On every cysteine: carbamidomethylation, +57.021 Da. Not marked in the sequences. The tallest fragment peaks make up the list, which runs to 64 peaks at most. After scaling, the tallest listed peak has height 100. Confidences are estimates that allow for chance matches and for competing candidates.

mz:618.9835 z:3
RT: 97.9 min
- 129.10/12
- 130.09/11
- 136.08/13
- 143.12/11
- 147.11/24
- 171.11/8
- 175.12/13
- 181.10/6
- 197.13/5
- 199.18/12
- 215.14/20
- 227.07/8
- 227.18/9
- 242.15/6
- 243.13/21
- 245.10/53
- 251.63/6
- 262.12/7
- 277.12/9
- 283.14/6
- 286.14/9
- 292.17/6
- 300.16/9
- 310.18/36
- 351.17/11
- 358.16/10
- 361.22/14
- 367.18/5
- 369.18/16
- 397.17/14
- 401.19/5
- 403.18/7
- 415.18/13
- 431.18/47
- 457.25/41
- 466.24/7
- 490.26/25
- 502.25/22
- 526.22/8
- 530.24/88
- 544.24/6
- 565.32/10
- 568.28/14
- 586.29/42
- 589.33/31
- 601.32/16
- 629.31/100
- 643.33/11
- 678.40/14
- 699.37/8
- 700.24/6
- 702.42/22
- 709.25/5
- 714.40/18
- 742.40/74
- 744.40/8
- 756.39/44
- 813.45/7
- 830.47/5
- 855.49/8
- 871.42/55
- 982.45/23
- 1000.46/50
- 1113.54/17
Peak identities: 147.11: y1 +K | 310.18: y2 +Y | 457.25: y3 +F | 586.29: y4 +E | 699.37: y5 +I | 756.39: y6 +G | 871.42: y7 +D | 1000.46: y8 +E | 1113.54: y9 +L | 245.10: b2 +PM[Oxidation] | 431.18: b3 +W | 530.24: b4 +V | 629.31: b5 +V | 742.40: b6 +L | 129.10: y1-H2O | 130.09: y1-NH3 | 292.17: y2-H2O | 568.28: y4-H2O | 982.45: y8-H2O | 181.10: b2-CH4SO | 367.18: b3-CH4SO | 466.24: b4-CH4SO | 565.32: b5-CH4SO | 678.40: b6-CH4SO | 403.18: a3 | 502.25: a4 | 601.32: a5 | 714.40: a6 | 143.12: int. GI-CO | 171.11: int. GI | 199.18: int. LL-CO | 215.14: int. LE-CO | 227.18: int. LL | 243.13: int. LE | 277.12: int. EF | 286.14: int. DGI | 300.16: int. GIE | 358.16: int. LED | 415.18: int. LEDG | 136.08: Y immonium
Match: PM[Oxidation]WVVLLEDGIEFYK
Assignment confidence: 98%
Modifications: oxidation on M2 | Error: +0.7 ppm | Explained intensity: 80% | Cleavages seen: 13 of 14 | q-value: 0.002 | From protein: Pleckstrin (PLEK, P08567) | Neutral mass: 1853.929 Da | Stretches of unproven order: P1-M2

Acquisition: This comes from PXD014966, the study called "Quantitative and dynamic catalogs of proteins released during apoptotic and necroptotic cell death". Sample from Homo sapiens. The sample: time: 3 h; method: label-free. Proteins were cut into peptides with trypsin. The technique used to fragment the peptides was HCD.